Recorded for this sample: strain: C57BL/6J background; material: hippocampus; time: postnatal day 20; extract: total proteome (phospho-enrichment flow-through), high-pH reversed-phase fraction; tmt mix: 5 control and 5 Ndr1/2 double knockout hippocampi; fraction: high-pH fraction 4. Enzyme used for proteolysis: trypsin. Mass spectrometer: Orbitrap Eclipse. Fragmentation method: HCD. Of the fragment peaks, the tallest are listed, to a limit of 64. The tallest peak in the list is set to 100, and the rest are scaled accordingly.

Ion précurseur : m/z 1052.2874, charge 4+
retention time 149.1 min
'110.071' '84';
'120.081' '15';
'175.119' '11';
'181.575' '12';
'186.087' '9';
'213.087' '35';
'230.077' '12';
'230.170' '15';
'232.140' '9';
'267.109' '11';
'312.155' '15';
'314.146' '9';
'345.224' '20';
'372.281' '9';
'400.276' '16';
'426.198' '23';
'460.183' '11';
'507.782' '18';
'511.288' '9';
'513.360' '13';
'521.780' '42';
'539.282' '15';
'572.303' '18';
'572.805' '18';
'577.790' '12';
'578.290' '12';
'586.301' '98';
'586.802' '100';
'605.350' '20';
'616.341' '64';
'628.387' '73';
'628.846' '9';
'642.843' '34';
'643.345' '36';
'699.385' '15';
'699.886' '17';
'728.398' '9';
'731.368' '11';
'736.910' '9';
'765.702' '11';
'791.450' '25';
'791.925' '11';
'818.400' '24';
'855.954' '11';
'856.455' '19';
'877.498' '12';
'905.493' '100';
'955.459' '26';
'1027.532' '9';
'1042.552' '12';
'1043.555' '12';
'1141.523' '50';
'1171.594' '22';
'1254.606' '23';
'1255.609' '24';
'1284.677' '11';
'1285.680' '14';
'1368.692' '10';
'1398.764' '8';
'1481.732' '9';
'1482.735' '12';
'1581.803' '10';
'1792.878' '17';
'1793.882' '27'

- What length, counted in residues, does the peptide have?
  36 residues long.

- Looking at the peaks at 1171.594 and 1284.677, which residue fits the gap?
  A gap of 113.083 fits leucine or isoleucine (L/I), residue mass 113.084.

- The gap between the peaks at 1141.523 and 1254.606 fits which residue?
  The two peaks differ by 113.083; this matches leucine or isoleucine (L/I), residue mass 113.084.

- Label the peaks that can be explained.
  H immonium 110.071, F immonium 120.081, y1 175.119, GQ internal 186.087, PD internal 213.087, ND internal 230.077, cleaved tag 230.170, y2 232.140, HE internal 267.109, PDV internal 312.155, GQQ internal 314.146, y3 345.224, a2 372.281, b2 400.276, PDVN internal 426.198, b3 513.360, b7 2+ 521.780, PDVNL internal 539.282, b8-NH3 2+ 577.790, b8-NH3 2+ isotope 578.290, b8 2+ 586.301, b8 2+ isotope 586.802, y6 616.341, b4 628.387, b9 2+ 642.843, b9 2+ isotope 643.345, b10 2+ 699.385, b10 2+ isotope 699.886, y7 731.368, b5 791.450, b12 2+ 791.925, y8 818.400, b13 2+ 855.954, b13 2+ isotope 856.455, a6 877.498, b6 905.493, y9 955.459, b7 1042.552, b7 isotope 1043.555, y11 1141.523, b8 1171.594, y12 1254.606, y12 isotope 1255.609, b9 1284.677, b9 isotope 1285.680, y14 1481.732, y14 isotope 1482.735, y17 1792.878, y17 isotope 1793.882

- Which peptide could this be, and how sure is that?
  1) (+229.16)-GILDYNHEILGQQINDFTLPDVNLIGEHSDAAELGR, probability 99%

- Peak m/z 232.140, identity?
  m/z 232.140 = y2; the last 2 residues (GR), charge 1+.

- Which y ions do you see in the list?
  y1, y2, y3, y6, y7, y8, y9, y11, y12, y14 and y17.